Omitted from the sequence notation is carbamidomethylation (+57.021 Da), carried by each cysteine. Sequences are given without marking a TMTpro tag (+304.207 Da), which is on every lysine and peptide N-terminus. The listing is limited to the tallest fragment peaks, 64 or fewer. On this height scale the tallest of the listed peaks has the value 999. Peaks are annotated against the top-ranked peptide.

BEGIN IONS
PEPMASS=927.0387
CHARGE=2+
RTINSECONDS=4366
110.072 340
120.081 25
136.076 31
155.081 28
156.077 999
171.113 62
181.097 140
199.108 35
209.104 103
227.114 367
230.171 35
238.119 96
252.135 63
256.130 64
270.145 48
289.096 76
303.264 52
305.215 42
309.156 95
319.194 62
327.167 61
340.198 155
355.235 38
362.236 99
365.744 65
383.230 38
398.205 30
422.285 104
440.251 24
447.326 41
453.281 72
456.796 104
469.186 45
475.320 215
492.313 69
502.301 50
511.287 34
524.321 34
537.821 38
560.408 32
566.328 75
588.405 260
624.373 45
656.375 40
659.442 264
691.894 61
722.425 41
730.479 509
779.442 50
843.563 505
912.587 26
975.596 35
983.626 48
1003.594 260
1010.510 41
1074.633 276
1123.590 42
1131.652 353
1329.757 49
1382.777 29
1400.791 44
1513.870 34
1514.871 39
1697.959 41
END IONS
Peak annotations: 156.077 is y1 +H; 227.114 is y2 +A; 340.198 is y3 +L; 453.281 is y4 +L; 524.321 is y5 +A; 722.425 is y7 +PT; 779.442 is y8 +G; 1010.510 is y10 +CA; 1123.590 is y11 +I; 362.236 is b1 +G; 475.320 is b2 +L; 588.405 is b3 +I; 659.442 is b4 +A; 730.479 is b5 +A; 843.563 is b6 +I; 1003.594 is b7 +C; 1074.633 is b8 +A; 1131.652 is b9 +G; 1329.757 is b11 +PT; 1400.791 is b12 +A; 1513.870 is b13 +L; 209.104 is y2-18; 1382.777 is b12-18; 447.326 is a2; 560.408 is a3; 975.596 is a7; 155.081 is internal GP; 171.113 is internal PT-28; 181.097 is internal PT-18; 199.108 is internal PT; 238.119 is internal GPT-18; 252.135 is internal PTA-18; 256.130 is internal GPT; 270.145 is internal PTA; 289.096 is internal CAG; 327.167 is internal AGPT; 383.230 is internal PTAL; 110.072 is immonium H; 305.215 is intact tag; 1514.871 is b13 M+1
Shortlist:
  GLIAAICAGPTALLAH (0.99)
Calculated monoisotopic mass: 1852.0565 Da
Matched intensity: 83%
Cleavages seen: 14 of 15
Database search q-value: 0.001
Protein match: Parkinson disease protein 7 (PARK7, Q99497)
Protein positions: 100-115
Order not shown by the fragments: P10-T11

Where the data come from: Derived from Homo sapiens. Conditions of this sample: material: cells; health: childhood B cell precursor acute lymphoblastic leukemia; extract: soluble protein after heat treatment; fraction: 55. The proteins were cleaved with trypsin. MS2 spectra: HCD, acquired on Q Exactive HF.